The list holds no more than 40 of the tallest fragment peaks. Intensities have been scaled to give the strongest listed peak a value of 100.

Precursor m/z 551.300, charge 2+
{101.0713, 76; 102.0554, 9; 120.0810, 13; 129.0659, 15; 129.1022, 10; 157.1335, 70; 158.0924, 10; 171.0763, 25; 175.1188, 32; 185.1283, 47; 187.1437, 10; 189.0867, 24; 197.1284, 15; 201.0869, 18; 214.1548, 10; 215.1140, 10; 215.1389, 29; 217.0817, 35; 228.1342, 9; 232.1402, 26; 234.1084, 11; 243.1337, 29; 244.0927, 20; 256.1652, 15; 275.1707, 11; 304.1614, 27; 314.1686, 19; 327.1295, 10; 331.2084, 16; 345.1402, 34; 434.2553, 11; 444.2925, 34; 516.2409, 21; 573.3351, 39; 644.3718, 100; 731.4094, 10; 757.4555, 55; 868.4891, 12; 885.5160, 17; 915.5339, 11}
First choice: TDQLAELVGR 99%
Modifications: none; Elemental formula: C46H80N14O17; Matched intensity: 79%; Bonds covered: 8 of 9; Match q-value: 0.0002; Protein: Periplasmic binding protein of ABC transporter for natural amino acids (Synpcc7942_1861, Q31M28); Protein positions: 273-282; Observed mass: 1100.585 Da; Order not fixed by the main ion series: T1-D2
Peak identities:
* 644.3718 = y6
* 101.0713 = immonium Q
* 157.1335 = internal LA-CO
* 757.4555 = y7
* 185.1283 = internal LA
* 573.3351 = y5
* 217.0817 = b2
* 345.1402 = b3
* 444.2925 = y4
* 175.1188 = y1
* 215.1389 = internal EL-CO
* 243.1337 = internal EL
* 232.1402 = y2
* 189.0867 = a2
* 244.0927 = internal DQ
* 314.1686 = internal LAE
* 201.0869 = internal AE
* 885.5160 = y8
* 331.2084 = y3
* 868.4891 = y8-NH3
* 434.2553 = y8-H2O²⁺
* 158.0924 = y1-NH3
* 215.1140 = y2-NH3
* 327.1295 = b3-H2O
* 102.0554 = immonium E

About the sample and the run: Organism of origin: Synechococcus elongatus PCC 7942 = FACHB-805. The study examines how thylakoid membranes and photosynthetic complexes are formed in the cyanobacterium Synechococcus elongatus PCC 7942. Thylakoid biogenesis was modulated by light: cultures were grown 14 days under growth light or high light, then the high-light culture was moved to low light for 5 days. Thylakoid membrane proteomes were compared across these stages by label-free quantification. Sample details: strain: PCC 7942; material: isolated thylakoid membranes; genotype: wild type; medium: BG11; treatment: growth light (40 µmol photons m-2 s-1); time: 14 days. Proteolysis was carried out with trypsin. Which instrument? Q Exactive.